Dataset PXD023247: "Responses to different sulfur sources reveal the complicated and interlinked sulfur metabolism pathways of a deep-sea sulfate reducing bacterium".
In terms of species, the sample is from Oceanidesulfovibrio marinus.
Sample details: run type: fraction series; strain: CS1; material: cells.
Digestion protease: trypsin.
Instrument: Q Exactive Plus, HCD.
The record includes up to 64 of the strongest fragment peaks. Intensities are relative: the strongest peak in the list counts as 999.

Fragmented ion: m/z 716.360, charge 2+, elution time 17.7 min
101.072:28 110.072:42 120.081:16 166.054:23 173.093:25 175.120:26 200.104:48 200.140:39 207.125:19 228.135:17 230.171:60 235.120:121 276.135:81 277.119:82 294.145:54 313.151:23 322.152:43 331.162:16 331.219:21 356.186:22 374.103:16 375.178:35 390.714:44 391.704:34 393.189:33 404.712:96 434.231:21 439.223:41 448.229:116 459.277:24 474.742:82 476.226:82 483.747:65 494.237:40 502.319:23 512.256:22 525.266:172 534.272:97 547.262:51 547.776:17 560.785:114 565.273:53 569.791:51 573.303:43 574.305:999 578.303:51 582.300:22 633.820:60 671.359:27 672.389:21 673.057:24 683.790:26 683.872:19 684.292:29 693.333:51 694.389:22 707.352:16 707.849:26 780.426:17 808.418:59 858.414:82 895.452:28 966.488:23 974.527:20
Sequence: (tmt)-TQDPHSATAQF, probability 0.99
Theoretical neutral mass: 1430.6993 Da
Explained intensity: 78%
Protein's organism: Oceanidesulfovibrio marinus
Neutral mass: 1430.705 Da
Termini: one end was not made by the enzyme
Identified fragments: immonium Q = 101.07; immonium H = 110.07; immonium F = 120.08; int(AT) = 173.09; int(AQ) = 200.10; int(PH-28) = 207.13; intact tag = 230.17; int(PH) = 235.12; y2-18 = 276.14; y2-17 = 277.12; y2 = 294.15; int(PHS) = 322.15; int(SATA) = 331.16; b1 = 331.22; int(PHSA) = 393.19; b5^2 = 404.71; b6-18^2 = 439.22; b6^2 = 448.23; b2 = 459.28; b7-18^2 = 474.74; b7^2 = 483.75; int(PHSAT) = 494.24; b8-18^2 = 525.27; b8^2 = 534.27; b9-18^2 = 560.79; int(PHSATA) = 565.27; b9^2 = 569.79; b3 = 574.31; b10^2 = 633.82; b4 = 671.36; precursor-18^2 = 707.35; precursor-17^2 = 707.85; a5 = 780.43; b5 = 808.42; y8 = 858.41; b6 = 895.45; b7 = 966.49